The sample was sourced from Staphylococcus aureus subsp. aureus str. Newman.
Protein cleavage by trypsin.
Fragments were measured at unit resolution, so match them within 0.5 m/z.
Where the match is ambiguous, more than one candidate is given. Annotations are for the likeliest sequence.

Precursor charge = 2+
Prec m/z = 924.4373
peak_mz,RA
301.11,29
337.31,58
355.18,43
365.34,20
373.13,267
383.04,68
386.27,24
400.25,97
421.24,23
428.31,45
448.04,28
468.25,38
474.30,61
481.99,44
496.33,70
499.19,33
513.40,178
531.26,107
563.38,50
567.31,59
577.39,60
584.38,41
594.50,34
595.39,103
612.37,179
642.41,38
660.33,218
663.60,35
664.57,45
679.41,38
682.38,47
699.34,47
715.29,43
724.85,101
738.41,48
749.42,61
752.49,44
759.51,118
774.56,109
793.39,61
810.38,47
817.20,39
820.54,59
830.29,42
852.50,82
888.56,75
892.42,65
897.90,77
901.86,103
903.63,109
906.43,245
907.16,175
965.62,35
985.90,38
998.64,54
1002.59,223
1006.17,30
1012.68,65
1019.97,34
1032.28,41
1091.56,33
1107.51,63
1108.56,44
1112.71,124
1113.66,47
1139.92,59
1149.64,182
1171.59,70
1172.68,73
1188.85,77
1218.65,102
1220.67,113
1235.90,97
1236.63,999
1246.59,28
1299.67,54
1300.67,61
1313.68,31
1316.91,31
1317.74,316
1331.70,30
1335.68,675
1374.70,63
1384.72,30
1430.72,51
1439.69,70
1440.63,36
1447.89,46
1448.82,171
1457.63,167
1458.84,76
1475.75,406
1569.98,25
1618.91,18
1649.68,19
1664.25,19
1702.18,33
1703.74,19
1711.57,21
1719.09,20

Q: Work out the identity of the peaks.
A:
301.11  b3
355.18  y3-18
373.13  y3
400.25  b4
474.30  y4
496.33  b5-17
513.40  b5
531.26  y5
584.38  a6
594.50  b6-18
595.39  b6-17
612.37  b6
642.41  y6-18
660.33  y6
682.38  b7-17
699.34  b7
724.85  y13^2
759.51  y7
774.56  y14^2
888.56  y8
1002.59  y9
1149.64  y10
1171.59  b11-17
1218.65  y11-18
1236.63  y11
1299.67  b12-18
1300.67  b12-17
1317.74  b12
1335.68  y12
1374.70  b13
1430.72  y13-18
1448.82  y13
1457.63  b14-18
1475.75  b14

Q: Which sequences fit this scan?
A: GNEVIVSM[+15.9949]NEVEGTPEK
Certainty: secure, 99%
Competing matches: nothing close